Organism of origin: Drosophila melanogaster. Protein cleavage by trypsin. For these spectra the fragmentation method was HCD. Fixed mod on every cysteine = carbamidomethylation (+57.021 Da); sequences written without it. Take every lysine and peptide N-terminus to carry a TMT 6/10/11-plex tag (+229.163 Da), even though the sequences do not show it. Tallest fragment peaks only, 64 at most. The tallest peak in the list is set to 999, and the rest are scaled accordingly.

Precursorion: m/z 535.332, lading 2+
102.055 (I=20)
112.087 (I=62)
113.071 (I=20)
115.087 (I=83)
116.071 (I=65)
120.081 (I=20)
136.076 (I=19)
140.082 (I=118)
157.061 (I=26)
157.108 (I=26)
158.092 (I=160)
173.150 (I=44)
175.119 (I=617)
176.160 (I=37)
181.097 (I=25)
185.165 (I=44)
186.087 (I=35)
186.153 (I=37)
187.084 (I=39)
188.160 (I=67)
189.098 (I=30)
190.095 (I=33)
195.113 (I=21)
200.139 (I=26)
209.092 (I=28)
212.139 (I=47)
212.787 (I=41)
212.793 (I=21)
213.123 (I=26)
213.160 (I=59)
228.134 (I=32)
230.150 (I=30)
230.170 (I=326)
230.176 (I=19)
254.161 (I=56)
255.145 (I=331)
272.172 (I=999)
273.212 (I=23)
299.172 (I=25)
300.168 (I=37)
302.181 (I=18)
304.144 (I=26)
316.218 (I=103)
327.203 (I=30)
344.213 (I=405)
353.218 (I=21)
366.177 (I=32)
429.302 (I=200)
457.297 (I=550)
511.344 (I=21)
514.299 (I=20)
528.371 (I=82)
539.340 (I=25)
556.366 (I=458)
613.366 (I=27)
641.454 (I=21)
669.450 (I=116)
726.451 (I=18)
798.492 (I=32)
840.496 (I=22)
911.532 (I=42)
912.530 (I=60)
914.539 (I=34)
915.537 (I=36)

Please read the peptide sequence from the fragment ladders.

With a charge of 2+, the precursor at m/z 535.332 amounts to 1068.649 Da as a neutral molecule.

Here is the y series, read from the C-terminus and starting from water plus a proton (19.018):
y1 175.119: +156.101 = R
y2 272.172: +97.053 = P
y4 514.299: +242.127 = a gap that could be E + L/I
y5 613.366: +99.067 = V
y6 726.451: +113.085 = L/I
Going from the last y ion to the whole peptide (MH+): 343.21 = N with the terminal +229.16

Reading the b ions from the N-terminus, with a proton (1.007) as the start:
b1 344.213: +343.206 = N with the terminal +229.16
b2 457.297: +113.084 = L/I
b3 556.366: +99.069 = V
b4 669.450: +113.084 = L/I
b5 798.492: +129.042 = E
Gap from the last b ion to MH+ - H2O: 253.15 = a gap that could be P + R

Matched to NLVLEPR, 1068.649 Da calc. Caveat: nothing in these steps tells L from I.

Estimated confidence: 99%
Peak assignments: y(2) 272.17; y(1) 175.12; b(2) 457.30; b(3) 556.37; b(1) 344.21; y(2)-NH3 255.15; whole tag 230.17; a(2) 429.30; y(1)-NH3 158.09; b(4) 669.45; a(1) 316.22; a(3) 528.37; imm. R-NH3 112.09; internal-LV 213.16; y(2)-H2O 254.16; internal-LV-CO 185.17; b(5) 798.49; y(5) 613.37; y(1)-H2O 157.11; b(3)-NH3 539.34; a(4) 641.45; imm. E 102.06; y(4) 514.30; y(6) 726.45